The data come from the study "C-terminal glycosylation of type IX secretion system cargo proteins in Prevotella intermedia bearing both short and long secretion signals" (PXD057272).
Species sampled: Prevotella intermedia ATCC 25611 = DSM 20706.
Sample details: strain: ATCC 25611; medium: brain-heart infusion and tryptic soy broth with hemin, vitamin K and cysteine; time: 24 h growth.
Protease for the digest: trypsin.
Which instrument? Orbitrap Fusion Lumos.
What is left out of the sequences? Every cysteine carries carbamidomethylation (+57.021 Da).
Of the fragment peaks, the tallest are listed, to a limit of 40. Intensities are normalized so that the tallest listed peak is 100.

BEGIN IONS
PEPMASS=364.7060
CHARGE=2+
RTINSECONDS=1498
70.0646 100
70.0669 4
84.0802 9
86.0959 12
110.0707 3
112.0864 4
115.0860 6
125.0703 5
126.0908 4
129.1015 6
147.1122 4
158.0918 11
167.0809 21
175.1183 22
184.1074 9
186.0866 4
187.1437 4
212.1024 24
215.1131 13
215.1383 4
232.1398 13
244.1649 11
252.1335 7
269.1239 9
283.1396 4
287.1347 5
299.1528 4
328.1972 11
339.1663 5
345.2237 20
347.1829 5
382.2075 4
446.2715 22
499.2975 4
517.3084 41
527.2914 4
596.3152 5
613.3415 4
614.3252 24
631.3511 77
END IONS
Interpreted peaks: 70.0646 imm. P | 631.3511 y6 | 517.3084 y5 | 212.1024 b2 | 614.3252 y6-NH3 | 446.2715 y4 | 175.1183 y1 | 345.2237 y3 | 215.1131 y2-NH3 | 232.1398 y2 | 86.0959 imm. L/I | 158.0918 y1-NH3 | 328.1972 y3-NH3 | 184.1074 a2 | 269.1239 internal-NAT-H2O | 287.1347 internal-NAT | 186.0866 internal-NA | 613.3415 y6-H2O | 499.2975 y5-H2O | 187.1437 internal-TL-CO | 283.1396 b3 | 215.1383 internal-TL | 112.0864 imm. R-NH3
Peptide matches:
1. PNATLGR: 99%
Chemical formula: C30H53N11O10; Explained intensity: 80%; Backbone bonds with an ion: 6 of 6; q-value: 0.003; Observed mass: 727.397 Da; Specificity: one end was not made by the enzyme; Order not shown by the fragments: none